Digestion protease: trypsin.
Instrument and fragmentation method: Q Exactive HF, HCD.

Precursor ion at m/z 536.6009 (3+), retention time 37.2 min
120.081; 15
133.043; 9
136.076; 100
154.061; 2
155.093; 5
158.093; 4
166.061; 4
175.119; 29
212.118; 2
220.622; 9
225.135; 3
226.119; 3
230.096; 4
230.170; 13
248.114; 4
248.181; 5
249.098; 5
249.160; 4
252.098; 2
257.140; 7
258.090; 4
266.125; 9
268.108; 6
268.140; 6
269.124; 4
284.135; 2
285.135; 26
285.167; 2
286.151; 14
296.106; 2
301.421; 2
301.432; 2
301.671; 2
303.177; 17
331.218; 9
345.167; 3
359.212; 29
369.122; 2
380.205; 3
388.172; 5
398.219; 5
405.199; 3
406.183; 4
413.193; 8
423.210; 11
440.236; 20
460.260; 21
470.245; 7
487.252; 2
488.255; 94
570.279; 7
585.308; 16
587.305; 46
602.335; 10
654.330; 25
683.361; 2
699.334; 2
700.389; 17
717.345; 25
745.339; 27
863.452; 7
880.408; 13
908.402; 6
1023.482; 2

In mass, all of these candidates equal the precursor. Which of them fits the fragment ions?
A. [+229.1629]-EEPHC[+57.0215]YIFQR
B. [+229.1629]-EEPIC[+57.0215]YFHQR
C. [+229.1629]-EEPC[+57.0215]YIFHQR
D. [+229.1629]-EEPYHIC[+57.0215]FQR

Chosen: C ([+229.1629]-EEPC[+57.0215]YIFHQR).

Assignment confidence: confident, 99%
Fragment ions: 175.119 = y1 | 303.177 = y2 | 440.236 = y3 | 220.622 = y3(2+) | 587.305 = y4 | 700.389 = y5 | 863.452 = y6 | 1023.482 = y7 | 359.212 = b1 | 488.255 = b2 | 585.308 = b3 | 745.339 = b4 | 908.402 = b5 | 717.345 = b9(2+) | 158.093 = y1-NH3 | 285.167 = y2-H2O | 286.151 = y2-NH3 | 423.210 = y3-NH3 | 570.279 = y4-NH3 | 683.361 = y5-NH3 | 470.245 = b2-H2O | 331.218 = a1 | 460.260 = a2 | 880.408 = a5 | 230.096 = PC[+57.0215]-CO internal | 257.140 = FH-CO internal | 258.090 = PC[+57.0215] internal | 266.125 = HQ internal | 285.135 = FH internal | 398.219 = IFH internal | 413.193 = FHQ internal | 120.081 = imm(F) | 133.043 = imm(C(cam)) | 136.076 = imm(Y) | 230.170 = whole tag